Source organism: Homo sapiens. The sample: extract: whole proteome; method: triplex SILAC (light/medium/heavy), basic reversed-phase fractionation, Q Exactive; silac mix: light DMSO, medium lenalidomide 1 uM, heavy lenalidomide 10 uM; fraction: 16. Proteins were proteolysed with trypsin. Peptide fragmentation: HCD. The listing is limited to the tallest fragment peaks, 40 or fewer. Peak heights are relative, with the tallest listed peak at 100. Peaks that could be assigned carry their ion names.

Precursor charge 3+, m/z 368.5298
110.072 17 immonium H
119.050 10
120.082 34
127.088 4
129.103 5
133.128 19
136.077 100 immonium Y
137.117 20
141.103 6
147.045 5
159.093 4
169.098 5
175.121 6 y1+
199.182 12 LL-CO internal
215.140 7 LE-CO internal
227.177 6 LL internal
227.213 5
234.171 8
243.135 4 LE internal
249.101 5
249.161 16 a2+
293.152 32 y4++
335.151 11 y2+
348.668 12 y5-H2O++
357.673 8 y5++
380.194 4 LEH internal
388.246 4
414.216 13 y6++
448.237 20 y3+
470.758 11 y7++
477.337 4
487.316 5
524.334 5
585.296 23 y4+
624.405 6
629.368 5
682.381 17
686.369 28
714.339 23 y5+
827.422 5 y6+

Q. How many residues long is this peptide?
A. The peptide is 8 residues long.

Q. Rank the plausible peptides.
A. YLLEHLC(cam)R - confident, 99%